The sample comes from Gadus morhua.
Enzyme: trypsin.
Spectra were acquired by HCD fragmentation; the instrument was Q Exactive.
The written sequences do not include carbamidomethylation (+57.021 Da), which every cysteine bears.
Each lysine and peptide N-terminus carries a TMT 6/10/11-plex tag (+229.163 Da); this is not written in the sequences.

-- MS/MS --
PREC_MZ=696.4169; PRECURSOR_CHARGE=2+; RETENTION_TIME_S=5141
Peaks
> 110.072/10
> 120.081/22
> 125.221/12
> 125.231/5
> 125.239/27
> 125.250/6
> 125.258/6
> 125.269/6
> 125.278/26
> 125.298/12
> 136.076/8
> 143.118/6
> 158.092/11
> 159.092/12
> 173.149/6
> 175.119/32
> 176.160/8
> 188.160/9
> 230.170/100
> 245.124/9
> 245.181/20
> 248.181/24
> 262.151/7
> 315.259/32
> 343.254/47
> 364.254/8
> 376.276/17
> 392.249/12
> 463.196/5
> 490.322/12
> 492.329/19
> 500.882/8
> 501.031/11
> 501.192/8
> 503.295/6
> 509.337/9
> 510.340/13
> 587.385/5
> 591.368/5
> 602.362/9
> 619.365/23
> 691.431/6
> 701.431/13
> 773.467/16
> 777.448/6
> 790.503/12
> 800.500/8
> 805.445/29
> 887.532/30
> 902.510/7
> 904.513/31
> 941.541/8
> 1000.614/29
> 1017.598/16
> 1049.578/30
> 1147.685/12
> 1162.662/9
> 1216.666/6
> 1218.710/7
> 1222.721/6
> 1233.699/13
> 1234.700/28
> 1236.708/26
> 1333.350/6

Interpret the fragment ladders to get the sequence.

For the precursor at m/z 696.4169 in charge state 2+, the neutral mass is 1390.819 Da.

y series (read from the C-terminus; start 19.018, water plus a proton):
y1 175.119: +156.101 = R
y2 262.151: +87.032 = S
y 587.385: +325.234 = unidentified residues
y 773.467: +186.082 = W
y 902.510: +129.043 = E
y 1049.578: +147.068 = F
From the last y ion to the whole peptide (MH+): 342.25 = L/I with the terminal +229.16

Here is the b series, read from the N-terminus and starting from a proton (1.007):
b1 343.254: +342.247 = L/I with the terminal +229.16
b2 490.322: +147.068 = F
b3 619.365: +129.043 = E
b4 805.445: +186.080 = W
b5 904.513: +99.068 = V
b6 1017.598: +113.085 = L/I
End of the b ladder to MH+ - H2O: 356.22 = unidentified residues

The complement of y 262.151 lies 113.08 from b 1017.598: L/I

Result: IFEWVLISR, 1390.818 Da (calculated). The masses do not tell L from I, so that choice is not read from the ladders.

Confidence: firm
Fragment assignments: {"immonium F": 120.081, "y1-NH3": 158.092, "immonium W": 159.092, "y1": 175.119, "cleaved tag": 230.170, "y2-NH3": 245.124, "y2": 262.151, "a1": 315.259, "b1": 343.254, "internal FEW": 463.196, "b2": 490.322, "y5": 587.385, "a3": 591.368, "b3": 619.365, "y6": 773.467, "a4": 777.448, "b4": 805.445, "y7": 902.510, "b5": 904.513, "b6": 1017.598, "y8": 1049.578}